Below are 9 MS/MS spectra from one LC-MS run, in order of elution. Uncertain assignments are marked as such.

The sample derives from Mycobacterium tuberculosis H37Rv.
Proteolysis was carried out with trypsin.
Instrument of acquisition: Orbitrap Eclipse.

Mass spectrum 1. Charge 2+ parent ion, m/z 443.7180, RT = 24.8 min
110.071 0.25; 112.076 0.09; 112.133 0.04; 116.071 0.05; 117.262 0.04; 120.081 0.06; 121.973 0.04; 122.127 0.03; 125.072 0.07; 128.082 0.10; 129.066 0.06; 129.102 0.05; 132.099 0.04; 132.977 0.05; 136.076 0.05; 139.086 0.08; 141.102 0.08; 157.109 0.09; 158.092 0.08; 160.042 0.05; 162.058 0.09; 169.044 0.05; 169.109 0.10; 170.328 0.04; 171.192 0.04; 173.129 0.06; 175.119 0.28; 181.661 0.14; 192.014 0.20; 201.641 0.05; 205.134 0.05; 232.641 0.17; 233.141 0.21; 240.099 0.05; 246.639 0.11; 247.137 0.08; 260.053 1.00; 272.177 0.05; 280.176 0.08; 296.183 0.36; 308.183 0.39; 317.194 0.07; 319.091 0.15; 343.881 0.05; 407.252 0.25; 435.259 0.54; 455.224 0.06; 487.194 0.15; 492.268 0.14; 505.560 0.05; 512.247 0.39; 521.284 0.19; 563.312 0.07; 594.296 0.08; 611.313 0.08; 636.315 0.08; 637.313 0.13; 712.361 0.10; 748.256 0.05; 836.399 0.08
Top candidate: SSTVSSYR, probable, 90%
Backbone bonds with an ion: 4 of 7; From protein: Probable amino acid decarboxylase (adi, I6X4K0)
Assignments:
mz,ion
512.247,y4
175.119,y1
712.361,y6
157.109,y1-H2O
158.092,y1-NH3
611.313,y5
594.296,y5-NH3
136.076,imm. Y
Likely also present: RPTHAQDGFAAR/3 at m/z 442.89, with y3 317.194, b4 492.268, y5 521.284, y6 636.315

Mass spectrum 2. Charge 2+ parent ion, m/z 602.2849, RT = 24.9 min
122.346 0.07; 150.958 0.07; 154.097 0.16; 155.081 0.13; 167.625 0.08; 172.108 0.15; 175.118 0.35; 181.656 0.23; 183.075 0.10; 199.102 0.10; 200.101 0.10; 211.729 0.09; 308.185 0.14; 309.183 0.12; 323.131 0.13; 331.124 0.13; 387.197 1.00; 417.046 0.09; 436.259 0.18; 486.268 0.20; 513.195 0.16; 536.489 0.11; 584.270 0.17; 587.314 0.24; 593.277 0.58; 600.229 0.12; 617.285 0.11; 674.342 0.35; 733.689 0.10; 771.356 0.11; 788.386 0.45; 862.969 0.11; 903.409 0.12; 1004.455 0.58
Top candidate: QATDNSTVPDR, secure, 99%
Backbone bonds with an ion: 8 of 10; From protein: Probable oxidoreductase (lpdB, I6Y4U4)
Assignments:
mz,ion
387.197,y3
1004.455,y9
593.277,precursor-H2O++
788.386,y7
175.118,y1
674.342,y6
587.314,y5
486.268,y4
513.195,b5-NH3
172.108,a2
331.124,internal TDN
903.409,y8
600.229,b6-NH3
771.356,y7-NH3
200.101,b2
183.075,b2-NH3

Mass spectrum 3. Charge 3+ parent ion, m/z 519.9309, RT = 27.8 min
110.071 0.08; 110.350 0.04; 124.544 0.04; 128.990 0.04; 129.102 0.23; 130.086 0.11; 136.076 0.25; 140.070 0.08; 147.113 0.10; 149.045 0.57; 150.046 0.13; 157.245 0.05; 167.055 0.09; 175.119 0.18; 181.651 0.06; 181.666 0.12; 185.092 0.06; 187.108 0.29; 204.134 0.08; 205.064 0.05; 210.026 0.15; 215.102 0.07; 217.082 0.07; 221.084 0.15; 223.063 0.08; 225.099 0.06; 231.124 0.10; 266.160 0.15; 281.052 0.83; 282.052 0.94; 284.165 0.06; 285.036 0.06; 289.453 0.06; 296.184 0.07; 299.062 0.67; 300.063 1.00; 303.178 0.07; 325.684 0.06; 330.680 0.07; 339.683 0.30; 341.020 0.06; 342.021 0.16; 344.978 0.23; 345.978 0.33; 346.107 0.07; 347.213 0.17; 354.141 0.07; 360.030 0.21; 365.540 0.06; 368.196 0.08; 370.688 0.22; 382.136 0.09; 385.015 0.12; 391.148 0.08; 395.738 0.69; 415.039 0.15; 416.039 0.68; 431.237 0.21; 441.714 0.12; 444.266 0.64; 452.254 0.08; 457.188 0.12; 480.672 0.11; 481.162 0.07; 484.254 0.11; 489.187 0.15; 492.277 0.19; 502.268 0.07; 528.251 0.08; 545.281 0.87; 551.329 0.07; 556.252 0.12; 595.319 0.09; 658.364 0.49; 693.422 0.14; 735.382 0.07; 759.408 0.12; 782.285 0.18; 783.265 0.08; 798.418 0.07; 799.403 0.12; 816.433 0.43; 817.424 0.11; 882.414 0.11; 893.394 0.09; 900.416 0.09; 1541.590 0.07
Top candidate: KHSEIM[Oxidation]GTINQQR, secure, 99%
Backbone bonds with an ion: 9 of 12; From protein: Cell wall synthesis protein Wag31 (wag31, P9WMU1)
Assignments:
mz,ion
545.281,y4
658.364,y5
816.433,y7
431.237,y3
175.119,y1
266.160,b2
759.408,y6
441.714,b8-H2O++
799.403,y7-NH3
882.414,b8-H2O
484.254,internal INQQ
595.319,b5
900.416,b8
528.251,y4-NH3
110.071,imm. H
303.178,y2
798.418,y7-H2O
735.382,b7-CH4SO
354.141,internal HSE

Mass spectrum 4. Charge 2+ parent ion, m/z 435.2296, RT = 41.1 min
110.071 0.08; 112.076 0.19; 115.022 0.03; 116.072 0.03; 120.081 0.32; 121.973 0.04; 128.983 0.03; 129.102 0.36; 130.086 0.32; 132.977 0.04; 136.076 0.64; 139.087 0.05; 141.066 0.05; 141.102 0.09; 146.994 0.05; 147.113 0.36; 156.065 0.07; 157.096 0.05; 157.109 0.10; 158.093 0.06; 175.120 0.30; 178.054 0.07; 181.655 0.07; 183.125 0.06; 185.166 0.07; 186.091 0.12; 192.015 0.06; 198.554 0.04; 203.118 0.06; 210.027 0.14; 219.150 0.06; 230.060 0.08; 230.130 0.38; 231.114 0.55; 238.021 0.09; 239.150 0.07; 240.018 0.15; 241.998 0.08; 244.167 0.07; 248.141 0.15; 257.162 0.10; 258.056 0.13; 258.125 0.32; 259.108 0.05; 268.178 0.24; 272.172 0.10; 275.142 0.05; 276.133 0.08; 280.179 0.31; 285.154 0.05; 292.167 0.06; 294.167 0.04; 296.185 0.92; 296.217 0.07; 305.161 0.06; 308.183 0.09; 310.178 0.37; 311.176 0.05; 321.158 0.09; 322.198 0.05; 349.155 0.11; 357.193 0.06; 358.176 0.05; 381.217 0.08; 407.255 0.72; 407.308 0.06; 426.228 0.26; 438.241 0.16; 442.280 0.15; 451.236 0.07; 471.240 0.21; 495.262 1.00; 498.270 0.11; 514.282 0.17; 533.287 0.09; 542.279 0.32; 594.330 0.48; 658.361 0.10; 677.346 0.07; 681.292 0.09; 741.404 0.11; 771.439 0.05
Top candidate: QFVGGAYK, secure, 99%
Backbone bonds with an ion: 7 of 7; From protein: Uncharacterised methyltransferase Rv1498c (Rv1498c, P9WLW9)
Assignments:
mz,ion
495.262,y5
136.076,imm. Y
594.330,y6
310.178,y2
129.102,y1-H2O
147.113,y1
258.125,b2-H2O
542.279,b6-H2O
120.081,imm. F
130.086,y1-NH3
426.228,precursor-H2O++
471.240,b5-H2O
438.241,y4
248.141,a2
186.091,internal GGA
741.404,y7
349.155,internal GGAY
276.133,b2
381.217,y3
357.193,b3-H2O
292.167,y2-H2O
259.108,b2-NH3
358.176,b3-NH3

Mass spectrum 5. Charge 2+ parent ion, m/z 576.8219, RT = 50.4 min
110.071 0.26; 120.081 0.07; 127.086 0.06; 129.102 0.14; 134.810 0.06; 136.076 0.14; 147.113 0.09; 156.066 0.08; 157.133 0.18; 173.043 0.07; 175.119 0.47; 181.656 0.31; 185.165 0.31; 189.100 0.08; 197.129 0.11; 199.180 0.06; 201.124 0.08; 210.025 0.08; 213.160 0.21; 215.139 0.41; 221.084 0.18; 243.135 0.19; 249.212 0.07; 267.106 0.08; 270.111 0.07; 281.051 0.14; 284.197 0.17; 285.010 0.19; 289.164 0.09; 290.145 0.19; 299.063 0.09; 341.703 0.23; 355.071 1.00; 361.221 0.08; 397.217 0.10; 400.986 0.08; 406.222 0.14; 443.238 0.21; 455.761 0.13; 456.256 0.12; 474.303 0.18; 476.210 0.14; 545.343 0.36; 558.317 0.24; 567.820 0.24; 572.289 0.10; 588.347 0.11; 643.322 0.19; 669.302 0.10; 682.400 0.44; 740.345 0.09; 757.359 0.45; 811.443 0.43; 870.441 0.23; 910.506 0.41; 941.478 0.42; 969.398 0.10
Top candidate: EIVEHAISVR, secure, 99%
Backbone bonds with an ion: 7 of 9; From protein: Salicylate synthase (mbtI, P9WFX1)
Assignments:
mz,ion
175.119,y1
682.400,y6
811.443,y7
215.139,a2
910.506,y8
545.343,y5
110.071,imm. H
567.820,precursor-H2O++
341.703,y6++
243.135,b2
474.303,y4
406.222,y7++
455.761,y8++
397.217,y7-H2O++
361.221,y3
Likely also present: VIAINAEPNGR/2 at m/z 577.32, with b2 213.160, b3 284.197, y4 443.238, y7 757.359, y8 870.441, y9 941.478

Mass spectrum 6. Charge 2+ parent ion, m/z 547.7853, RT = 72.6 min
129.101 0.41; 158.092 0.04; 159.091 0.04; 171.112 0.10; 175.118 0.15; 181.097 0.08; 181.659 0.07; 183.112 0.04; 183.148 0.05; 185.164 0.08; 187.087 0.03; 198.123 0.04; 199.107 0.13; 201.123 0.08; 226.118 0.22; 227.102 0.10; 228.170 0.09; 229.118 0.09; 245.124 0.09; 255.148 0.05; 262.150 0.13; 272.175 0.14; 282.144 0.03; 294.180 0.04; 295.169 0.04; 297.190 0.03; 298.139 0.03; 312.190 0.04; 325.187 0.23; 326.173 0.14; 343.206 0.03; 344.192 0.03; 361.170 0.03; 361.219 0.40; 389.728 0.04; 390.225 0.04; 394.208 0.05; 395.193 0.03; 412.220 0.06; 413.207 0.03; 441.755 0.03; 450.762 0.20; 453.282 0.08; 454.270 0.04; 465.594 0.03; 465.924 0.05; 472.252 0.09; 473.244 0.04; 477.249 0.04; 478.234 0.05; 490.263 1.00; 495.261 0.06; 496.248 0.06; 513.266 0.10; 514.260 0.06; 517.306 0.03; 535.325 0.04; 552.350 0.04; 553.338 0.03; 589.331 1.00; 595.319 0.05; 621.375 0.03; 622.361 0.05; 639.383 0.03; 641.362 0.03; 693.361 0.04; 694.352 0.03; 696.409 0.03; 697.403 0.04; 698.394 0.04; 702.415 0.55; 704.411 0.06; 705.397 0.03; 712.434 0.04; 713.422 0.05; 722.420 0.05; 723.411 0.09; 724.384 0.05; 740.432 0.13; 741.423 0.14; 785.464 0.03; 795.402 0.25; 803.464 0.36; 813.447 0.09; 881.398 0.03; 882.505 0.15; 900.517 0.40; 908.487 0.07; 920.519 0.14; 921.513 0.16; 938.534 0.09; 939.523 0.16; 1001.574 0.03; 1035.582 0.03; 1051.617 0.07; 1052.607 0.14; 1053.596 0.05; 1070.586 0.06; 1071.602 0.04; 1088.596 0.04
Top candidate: WIAEYGSLR, favoured, 70% or WGEYLLASR, outside chance, 5%
The fragments do not clearly separate these candidates.
Assignments for the leading candidate:
mz,ion
795.402,y7
175.118,y1
272.175,a2
908.487,y8
595.319,y5
158.092,y1-NH3
159.091,imm. W
343.206,a3
Likely also present: KVPQVSTPTLVEVSR/3 at m/z 547.32, with b2 228.170, y2 262.150, y3 361.219, b4 453.282, y4 490.263, b5 552.350, y5 589.331, b6 639.383, y6 702.415, b7 740.432, y7 803.464, y8 900.517, b9 938.534, b10 1051.617, y10 1088.596

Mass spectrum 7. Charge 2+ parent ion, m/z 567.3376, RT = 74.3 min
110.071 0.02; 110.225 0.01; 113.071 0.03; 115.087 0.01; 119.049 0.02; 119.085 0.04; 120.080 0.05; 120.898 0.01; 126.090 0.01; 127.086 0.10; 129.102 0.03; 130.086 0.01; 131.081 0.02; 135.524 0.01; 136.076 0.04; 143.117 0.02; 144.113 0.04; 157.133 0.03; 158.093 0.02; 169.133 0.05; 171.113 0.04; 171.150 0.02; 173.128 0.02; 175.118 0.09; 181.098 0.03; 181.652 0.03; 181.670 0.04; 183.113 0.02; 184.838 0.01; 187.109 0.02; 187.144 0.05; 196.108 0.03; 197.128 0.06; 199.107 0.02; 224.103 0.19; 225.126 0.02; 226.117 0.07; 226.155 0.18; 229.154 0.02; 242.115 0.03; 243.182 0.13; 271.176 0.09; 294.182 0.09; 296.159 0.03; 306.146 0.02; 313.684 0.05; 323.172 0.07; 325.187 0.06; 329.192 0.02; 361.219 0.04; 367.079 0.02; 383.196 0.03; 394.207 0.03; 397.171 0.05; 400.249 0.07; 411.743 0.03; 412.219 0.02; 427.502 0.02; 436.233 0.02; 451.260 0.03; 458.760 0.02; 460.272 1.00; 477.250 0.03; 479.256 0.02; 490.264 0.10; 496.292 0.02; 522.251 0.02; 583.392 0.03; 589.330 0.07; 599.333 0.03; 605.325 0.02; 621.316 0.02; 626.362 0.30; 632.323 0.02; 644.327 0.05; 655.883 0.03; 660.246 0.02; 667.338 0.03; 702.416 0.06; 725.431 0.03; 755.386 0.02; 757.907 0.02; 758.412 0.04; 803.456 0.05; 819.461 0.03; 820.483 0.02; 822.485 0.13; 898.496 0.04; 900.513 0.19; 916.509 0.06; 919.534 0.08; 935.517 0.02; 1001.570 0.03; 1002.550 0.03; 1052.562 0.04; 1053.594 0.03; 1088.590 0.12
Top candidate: LTPPVPSIPGR, secure, 99%
Backbone bonds with an ion: 6 of 10; From protein: Possible protease IV SppA (Endopeptidase IV) (Signal peptide peptidase) (sppA, P95072)
Assignments:
mz,ion
460.272,y9++
626.362,y6
822.485,y8
175.118,y1
294.182,b3-H2O
919.534,y9
197.128,b2-H2O
313.684,y6++
187.144,a2
411.743,y8++
725.431,y7
451.260,y9-H2O++
296.159,internal TPP
158.093,y1-NH3
329.192,y3

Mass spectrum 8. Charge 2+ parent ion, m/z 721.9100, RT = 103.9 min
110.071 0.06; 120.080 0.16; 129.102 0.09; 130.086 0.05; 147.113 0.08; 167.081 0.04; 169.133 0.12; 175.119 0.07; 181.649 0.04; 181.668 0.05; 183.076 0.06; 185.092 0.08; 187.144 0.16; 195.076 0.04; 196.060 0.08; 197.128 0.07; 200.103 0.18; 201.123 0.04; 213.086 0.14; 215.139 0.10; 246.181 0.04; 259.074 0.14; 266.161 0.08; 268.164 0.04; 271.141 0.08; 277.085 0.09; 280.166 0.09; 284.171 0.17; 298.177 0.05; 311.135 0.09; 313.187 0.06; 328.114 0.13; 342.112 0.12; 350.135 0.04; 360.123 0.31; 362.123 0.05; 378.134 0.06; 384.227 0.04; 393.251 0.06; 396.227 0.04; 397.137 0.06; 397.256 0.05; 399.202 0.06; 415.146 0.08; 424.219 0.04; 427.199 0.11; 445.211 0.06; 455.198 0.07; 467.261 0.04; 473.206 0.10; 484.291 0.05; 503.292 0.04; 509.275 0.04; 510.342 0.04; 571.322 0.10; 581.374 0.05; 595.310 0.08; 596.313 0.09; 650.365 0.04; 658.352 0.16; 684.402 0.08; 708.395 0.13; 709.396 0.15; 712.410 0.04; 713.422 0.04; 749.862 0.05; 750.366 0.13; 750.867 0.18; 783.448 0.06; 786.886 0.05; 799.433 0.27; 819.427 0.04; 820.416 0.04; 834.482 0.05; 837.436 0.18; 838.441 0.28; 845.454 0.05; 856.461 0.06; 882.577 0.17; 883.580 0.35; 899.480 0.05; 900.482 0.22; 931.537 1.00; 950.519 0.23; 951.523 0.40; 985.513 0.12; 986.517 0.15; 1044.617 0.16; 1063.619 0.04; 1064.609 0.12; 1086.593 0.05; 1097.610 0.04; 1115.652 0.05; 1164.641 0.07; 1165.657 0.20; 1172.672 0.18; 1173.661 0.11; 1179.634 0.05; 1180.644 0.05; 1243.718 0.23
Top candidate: AQAGALPALFSGLAR, secure, 99%
Backbone bonds with an ion: 9 of 14; From protein: Putative inactive phenolphthiocerol synthesis polyketide synthase type I Pks1 (pks1, P96285)
Assignments:
mz,ion
931.537,y9
1243.718,y13
200.103,b2
1172.672,y12
120.080,imm. F
1044.617,y10
311.135,b4-NH3
271.141,b3
175.119,y1
183.076,b2-NH3
399.202,b5
313.187,internal AGAL
1115.652,y11
834.482,y8
1180.644,b13-NH3
1179.634,b13-H2O
650.365,y6
503.292,y5
Likely also present: EM[Oxidation]TLLELSDFVK/2 at m/z 720.87, with y1 147.113, y2 246.181, b2 277.085, b3 378.134, y3 393.251, y5 595.310, y6 708.395, y7 837.436, y8 950.519, y10 1164.641

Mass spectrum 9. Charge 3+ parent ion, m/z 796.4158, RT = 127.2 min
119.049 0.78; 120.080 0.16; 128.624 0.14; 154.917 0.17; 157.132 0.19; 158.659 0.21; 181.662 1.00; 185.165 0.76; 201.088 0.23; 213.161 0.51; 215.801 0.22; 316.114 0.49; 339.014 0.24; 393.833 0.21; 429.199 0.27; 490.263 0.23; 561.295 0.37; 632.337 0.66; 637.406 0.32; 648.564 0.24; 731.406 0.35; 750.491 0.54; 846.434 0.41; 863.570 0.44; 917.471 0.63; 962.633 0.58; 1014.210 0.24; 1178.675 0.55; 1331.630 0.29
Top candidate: VITTDLAQTLGEDLADVAATVDR, probable, 90%
Backbone bonds with an ion: 7 of 22; From protein: Conserved protein (Rv1126c, O06578)
Assignments:
mz,ion
185.165,a2
632.337,y6
917.471,y9
213.161,b2
846.434,y8
561.295,y5
731.406,y7
429.199,internal EDLA
490.263,y4